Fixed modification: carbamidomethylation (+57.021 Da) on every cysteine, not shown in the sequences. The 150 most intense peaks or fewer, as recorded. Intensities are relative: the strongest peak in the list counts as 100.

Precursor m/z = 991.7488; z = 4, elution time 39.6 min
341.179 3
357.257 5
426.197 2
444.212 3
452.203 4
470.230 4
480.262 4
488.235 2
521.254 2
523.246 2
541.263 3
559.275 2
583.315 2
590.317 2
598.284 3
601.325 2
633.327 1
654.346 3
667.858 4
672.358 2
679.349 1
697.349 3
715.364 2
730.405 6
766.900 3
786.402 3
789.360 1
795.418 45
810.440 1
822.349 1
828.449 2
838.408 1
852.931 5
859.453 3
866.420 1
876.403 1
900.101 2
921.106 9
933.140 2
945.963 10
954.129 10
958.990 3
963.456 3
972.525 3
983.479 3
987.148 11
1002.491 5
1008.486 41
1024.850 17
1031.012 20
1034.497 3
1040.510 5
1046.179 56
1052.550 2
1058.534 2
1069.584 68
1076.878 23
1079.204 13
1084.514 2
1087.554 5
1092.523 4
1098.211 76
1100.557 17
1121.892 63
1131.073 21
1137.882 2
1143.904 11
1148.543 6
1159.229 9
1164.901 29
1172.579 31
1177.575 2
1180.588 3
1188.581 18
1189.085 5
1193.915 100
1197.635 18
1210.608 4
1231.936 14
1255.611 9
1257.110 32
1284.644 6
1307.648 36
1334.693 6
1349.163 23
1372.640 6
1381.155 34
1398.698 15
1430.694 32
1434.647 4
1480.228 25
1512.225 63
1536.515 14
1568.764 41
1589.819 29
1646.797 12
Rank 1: ISALSEAGVIYVM(ox)THDSIGLGEDGPTHQPIEHIASFR
Match confidence: very high, 99%
PTMs: oxidation on M13
Molecular formula: C174H271N47O57S
Precursor mass error: +4.7 ppm
Share of listed intensity explained: 80%
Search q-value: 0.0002
Stretches of unproven order: I1-L4, G21-E22, P25-T26, H32-I33, A34-R37
Fragment ions:
ion	m/z
y_4	480.262
b_6-H2O	583.315
y_10-H2O 2+	590.317
b_6	601.325
b_7-H2O	654.346
y_11 2+	667.858
b_7	672.358
y_6	730.405
y_13 2+	766.900
y_14-H2O 2+	786.402
y_14 2+	795.418
b_9-H2O	810.440
b_9	828.449
y_23 3+	838.408
y_15 2+	852.931
y_7	859.453
y_25 3+	921.106
y_17 2+	945.963
y_26 3+	954.129
y_8	972.525
y_18 2+	1002.491
y_27 3+	1008.486
y_19 2+	1031.012
y_28 3+	1046.179
y_9-NH3	1052.550
y_9	1069.584
y_29 3+	1079.204
y_20 2+	1087.554
y_30 3+	1098.211
y_31 3+	1121.892
y_21 2+	1131.073
y_32 3+	1164.901
y_22 2+	1188.581
y_22 2+ iso1	1189.085
y_33 3+	1193.915
y_10	1197.635
y_23 2+	1257.110
y_24 2+	1307.648
y_11	1334.693
y_25-CH4SO 2+	1349.163
y_25-NH3 2+	1372.640
y_25 2+	1381.155
y_26-CH4SO 2+	1398.698
y_26 2+	1430.694
y_27-CH4SO 2+	1480.228
y_27 2+	1512.225
y_28 2+	1568.764
y_14	1589.819
y_30 2+	1646.797

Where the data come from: Organism: Arabidopsis thaliana. Recorded for this sample: strain: Col-0; time: 2.5 weeks growth; medium: soil, 16 hour photoperiod. Cleaved with trypsin. For these measurements the instrument was Q Exactive.